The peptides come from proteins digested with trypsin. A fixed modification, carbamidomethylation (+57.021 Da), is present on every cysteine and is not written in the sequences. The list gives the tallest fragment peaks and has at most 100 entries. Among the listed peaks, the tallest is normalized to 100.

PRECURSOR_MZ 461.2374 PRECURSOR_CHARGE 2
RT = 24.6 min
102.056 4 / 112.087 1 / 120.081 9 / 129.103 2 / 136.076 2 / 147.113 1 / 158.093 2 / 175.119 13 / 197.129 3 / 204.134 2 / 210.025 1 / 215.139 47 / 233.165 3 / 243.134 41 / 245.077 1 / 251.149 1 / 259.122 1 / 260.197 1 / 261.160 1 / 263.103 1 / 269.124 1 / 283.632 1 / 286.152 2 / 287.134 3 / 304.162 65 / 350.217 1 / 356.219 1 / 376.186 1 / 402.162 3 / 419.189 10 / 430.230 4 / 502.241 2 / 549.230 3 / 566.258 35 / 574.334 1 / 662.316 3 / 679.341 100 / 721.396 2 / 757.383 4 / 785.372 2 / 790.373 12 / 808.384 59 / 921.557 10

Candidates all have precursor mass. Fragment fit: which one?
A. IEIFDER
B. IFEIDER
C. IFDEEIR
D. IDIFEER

A fits best.

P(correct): 99%
Peak labels:
102.056 imm E
112.087 imm R-NH3
120.081 imm F
158.093 y1-NH3
175.119 y1
215.139 a2
233.165 internal IF-CO
243.134 b2
245.077 internal DE
261.160 internal IF
263.103 internal FD
283.632 y4(2+)
286.152 y2-H2O
287.134 y2-NH3
304.162 y2
356.219 b3
376.186 internal IFD
402.162 y3-NH3
419.189 y3
549.230 y4-NH3
566.258 y4
662.316 y5-NH3
679.341 y5
790.373 y6-H2O
808.384 y6